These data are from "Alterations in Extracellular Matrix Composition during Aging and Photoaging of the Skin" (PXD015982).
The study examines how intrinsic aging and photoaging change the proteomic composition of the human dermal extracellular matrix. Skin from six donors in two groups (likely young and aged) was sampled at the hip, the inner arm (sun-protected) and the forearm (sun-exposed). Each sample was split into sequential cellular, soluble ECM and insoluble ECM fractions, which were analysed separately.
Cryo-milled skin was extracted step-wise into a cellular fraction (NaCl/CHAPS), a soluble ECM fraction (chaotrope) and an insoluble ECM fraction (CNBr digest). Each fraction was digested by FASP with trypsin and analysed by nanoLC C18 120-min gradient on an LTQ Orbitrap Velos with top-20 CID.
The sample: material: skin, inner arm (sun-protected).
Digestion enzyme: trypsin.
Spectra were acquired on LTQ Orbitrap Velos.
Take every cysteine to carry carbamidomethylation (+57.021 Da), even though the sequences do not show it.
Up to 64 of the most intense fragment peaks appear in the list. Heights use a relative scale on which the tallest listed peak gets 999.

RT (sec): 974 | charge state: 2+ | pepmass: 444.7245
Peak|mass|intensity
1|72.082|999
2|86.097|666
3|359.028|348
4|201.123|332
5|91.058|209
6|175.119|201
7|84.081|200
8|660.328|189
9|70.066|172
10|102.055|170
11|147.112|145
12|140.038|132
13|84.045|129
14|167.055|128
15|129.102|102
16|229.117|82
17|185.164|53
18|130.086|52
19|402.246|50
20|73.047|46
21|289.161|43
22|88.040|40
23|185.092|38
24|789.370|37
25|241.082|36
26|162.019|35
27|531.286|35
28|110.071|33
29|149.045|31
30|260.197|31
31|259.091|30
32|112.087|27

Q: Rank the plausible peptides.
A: VEEELNR - near certain

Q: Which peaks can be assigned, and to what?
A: 72.082 V immonium, 84.045 E-H2O immonium, 86.097 L/I immonium, 102.055 E immonium, 112.087 R-NH3 immonium, 175.119 y1+, 201.123 a2+, 229.117 b2+, 241.082 int EE-H2O, 259.091 int EE, 289.161 y2+, 402.246 y3+, 531.286 y4+, 660.328 y5+, 789.370 y6+

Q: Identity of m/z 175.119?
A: That peak, m/z 175.119, is y1+: the last residue (R), charge 1+.

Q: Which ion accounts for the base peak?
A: The identity of the m/z 72.082 peak is V immonium: the immonium ion of valine.